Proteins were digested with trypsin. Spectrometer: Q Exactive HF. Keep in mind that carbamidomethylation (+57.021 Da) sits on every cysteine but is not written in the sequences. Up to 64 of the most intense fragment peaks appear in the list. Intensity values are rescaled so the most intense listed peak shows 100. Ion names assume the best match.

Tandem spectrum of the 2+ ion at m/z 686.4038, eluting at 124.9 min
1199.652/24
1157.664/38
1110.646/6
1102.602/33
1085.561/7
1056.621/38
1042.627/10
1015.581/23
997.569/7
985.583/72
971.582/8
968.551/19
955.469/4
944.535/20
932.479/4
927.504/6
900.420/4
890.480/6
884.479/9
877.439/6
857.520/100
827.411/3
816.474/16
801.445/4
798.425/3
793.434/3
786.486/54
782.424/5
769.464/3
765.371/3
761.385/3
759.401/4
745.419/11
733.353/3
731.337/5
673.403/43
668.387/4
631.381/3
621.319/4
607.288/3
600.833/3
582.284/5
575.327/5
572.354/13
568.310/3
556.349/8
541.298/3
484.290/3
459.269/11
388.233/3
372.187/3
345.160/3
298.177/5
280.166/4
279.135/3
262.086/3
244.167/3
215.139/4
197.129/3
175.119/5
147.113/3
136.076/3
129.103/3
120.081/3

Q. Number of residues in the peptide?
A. Length: 13 residues.

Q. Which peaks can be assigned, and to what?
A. 175.12 -> y1, 388.23 -> y3, 459.27 -> y4, 572.35 -> y5, 673.40 -> y6, 786.49 -> y7, 857.52 -> y8, 985.58 -> y9, 1056.62 -> y10, 1157.66 -> y11, 215.14 -> b2, 769.46 -> y7-NH3, 968.55 -> y9-NH3, 484.29 -> y9-H2O++, 197.13 -> b2-H2O, 298.18 -> b3-H2O, 568.31 -> b6-H2O, 372.19 -> internal-TAQA

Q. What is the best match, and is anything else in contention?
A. LTTAQALTLAVNR, almost certain, 99%
Further peaks fit a co-eluting peptide: VAPSAQQLTLWR (2+), giving 816.47 -> y6, 944.54 -> y7, 1102.60 -> y9, 1199.65 -> y10